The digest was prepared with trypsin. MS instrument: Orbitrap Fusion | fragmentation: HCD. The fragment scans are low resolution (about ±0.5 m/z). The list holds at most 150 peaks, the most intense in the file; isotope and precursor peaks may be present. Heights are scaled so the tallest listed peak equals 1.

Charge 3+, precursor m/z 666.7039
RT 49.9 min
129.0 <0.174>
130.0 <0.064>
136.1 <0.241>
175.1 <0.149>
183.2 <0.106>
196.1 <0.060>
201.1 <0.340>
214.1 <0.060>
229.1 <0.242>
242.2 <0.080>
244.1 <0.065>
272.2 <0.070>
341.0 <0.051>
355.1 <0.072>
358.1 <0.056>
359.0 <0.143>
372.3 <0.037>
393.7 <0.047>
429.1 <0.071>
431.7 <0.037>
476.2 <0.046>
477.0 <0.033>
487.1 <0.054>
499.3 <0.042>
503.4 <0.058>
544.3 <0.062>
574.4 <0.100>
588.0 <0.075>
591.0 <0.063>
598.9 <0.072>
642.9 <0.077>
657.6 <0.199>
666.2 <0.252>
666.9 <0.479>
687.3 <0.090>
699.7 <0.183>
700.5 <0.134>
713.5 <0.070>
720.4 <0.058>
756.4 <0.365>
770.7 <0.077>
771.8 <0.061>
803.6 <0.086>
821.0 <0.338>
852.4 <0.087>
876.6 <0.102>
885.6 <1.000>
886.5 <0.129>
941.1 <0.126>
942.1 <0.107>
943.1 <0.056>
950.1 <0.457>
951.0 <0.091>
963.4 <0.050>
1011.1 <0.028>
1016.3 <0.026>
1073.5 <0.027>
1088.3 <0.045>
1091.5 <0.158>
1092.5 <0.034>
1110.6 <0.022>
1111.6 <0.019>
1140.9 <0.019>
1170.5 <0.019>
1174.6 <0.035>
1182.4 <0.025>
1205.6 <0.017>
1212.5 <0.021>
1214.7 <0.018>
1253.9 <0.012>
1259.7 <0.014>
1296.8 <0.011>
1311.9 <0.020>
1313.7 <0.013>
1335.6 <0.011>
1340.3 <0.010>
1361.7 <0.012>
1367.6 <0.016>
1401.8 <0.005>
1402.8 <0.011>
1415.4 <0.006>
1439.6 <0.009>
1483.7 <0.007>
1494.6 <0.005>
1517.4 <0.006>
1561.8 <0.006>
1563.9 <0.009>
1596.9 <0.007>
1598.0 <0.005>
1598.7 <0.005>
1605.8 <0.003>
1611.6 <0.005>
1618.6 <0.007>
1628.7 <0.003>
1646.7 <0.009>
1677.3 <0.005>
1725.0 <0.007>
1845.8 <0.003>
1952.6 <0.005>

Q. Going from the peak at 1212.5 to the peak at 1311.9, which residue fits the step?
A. They sit 99.4 apart, and that matches valine (V) (residue mass 99.1).

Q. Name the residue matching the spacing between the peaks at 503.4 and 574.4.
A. Gap: 71.0 | Match: alanine (A) | Residue mass: 71.0

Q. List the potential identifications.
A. VEEEINTLRQVLAAKER
Assignment confidence: very strong

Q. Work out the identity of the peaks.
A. y1 175.1, a2 201.1, b2 229.1, b3 358.1, y7++ 393.7, y11+++ 429.1, b4 487.1, y4 503.4, y5 574.4, y11++ 642.9, y6 687.3, y12++ 699.7, y13++ 756.4, y14++ 821.0, y15-H2O++ 876.6, y15++ 885.6, y16-H2O++ 941.1, y16++ 950.1, b10 1212.5, b11 1311.9

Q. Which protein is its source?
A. Tumor protein D52-like 2 S homeolog isoform X1 (tpd52l2.S, A0A8J1LW33), residues 63 to 79 (shared; other genes: 3).

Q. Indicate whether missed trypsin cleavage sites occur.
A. 2 (after R9 and K15).

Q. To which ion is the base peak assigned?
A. Ion y15++ is the peak at m/z 885.6: the last 15 residues (EEINTLRQVLAAKER), charge 2+.

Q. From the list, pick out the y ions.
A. y1, y4, y5, y6, y7, y11, y12, y13, y14, y15 and y16.